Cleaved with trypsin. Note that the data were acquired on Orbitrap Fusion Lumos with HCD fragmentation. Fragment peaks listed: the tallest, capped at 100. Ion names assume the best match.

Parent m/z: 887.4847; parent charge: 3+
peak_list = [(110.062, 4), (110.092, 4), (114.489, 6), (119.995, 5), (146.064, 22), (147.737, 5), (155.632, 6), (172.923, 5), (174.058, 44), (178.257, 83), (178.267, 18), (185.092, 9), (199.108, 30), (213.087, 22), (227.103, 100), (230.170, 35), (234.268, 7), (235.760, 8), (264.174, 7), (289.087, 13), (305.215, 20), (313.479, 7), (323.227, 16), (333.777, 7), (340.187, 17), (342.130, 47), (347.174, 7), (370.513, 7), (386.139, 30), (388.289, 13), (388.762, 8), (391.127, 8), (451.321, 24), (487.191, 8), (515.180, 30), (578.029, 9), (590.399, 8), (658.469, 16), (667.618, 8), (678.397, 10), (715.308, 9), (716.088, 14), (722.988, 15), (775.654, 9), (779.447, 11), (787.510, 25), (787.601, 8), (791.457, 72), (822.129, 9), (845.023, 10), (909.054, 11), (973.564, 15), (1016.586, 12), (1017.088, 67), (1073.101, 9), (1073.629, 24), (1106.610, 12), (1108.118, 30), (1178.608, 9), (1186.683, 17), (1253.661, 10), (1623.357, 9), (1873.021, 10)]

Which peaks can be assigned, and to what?
451.321 is y(1) +K(tmtpro) | 658.469 is y(3) 2+ +K(tmtpro)K(tmtpro) | 722.988 is y(4) 2+ +E | 787.510 is y(5) 2+ +E | 845.023 is y(6) 2+ +D | 909.054 is y(7) 2+ +Q | 973.564 is y(8) 2+ +E | 1017.088 is y(9) 2+ +S | 1073.629 is y(10) 2+ +I | 1186.683 is y(12) 2+ +PE | 791.457 is y(12) 3+ | 174.058 is b(1) +(ac)-M | 289.087 is b(2) +D | 386.139 is b(3) +P | 515.180 is b(4) +E | 146.064 is a(1) | 340.187 is int(PEI) | 342.130 is int(DPE) | 305.215 is tag ion

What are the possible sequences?
(ac)-MDPEISEQDEEK(tmtpro)K(tmtpro)K(tmtpro)
ID confidence: 0.99
Close rivals: none in contention